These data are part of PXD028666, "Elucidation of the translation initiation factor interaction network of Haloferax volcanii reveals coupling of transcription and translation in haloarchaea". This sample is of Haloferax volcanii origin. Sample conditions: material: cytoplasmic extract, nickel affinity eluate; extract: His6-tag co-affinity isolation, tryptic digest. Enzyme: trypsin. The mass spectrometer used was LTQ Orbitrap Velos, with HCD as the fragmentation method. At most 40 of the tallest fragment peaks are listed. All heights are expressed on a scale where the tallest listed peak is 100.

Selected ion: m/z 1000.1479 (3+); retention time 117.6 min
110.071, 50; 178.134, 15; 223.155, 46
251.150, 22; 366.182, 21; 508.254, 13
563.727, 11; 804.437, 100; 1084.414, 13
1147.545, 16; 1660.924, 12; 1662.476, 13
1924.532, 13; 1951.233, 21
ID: HLDAALVDLESEATRIDDDDPQAGYLR
Assignment confidence: low, 60%
Assigned peaks: imm. H 110.07, a2+ 223.16, b2+ 251.15, b3+ 366.18, b5+ 508.25, y7+ 804.44